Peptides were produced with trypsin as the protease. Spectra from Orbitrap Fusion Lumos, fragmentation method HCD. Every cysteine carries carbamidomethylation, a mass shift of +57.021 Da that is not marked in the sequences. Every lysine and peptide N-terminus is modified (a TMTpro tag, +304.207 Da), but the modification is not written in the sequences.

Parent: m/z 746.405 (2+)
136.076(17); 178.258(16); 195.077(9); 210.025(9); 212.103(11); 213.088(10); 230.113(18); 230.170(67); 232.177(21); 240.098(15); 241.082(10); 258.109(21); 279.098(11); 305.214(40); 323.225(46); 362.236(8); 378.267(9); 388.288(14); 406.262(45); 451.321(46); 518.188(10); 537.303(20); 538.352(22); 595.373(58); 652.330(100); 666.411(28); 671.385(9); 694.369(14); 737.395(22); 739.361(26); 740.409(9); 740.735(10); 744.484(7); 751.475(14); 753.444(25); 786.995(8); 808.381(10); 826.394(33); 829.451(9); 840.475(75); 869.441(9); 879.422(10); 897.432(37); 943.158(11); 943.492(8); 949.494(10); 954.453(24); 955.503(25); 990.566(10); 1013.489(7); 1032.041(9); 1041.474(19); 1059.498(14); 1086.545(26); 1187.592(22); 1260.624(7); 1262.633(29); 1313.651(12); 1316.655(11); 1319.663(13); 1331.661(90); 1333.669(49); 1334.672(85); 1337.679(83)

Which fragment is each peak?
451.321	y1
538.352	y2
595.373	y3
666.411	y4
753.444	y5
840.475	y6
955.503	y7
1086.545	y8
406.262	b1
537.303	b2
652.330	b3
739.361	b4
826.394	b5
897.432	b6
954.453	b7
808.381	b5-H2O
879.422	b6-H2O
378.267	a1
869.441	a6
737.395	parent-H2O++
305.214	whole tag

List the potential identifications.
#1 TMDSSAGSK | almost certain

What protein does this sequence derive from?
DnaJ homolog subfamily A member 3, mitochondrial (Dnaja3, Q99M87), residues 450 to 458.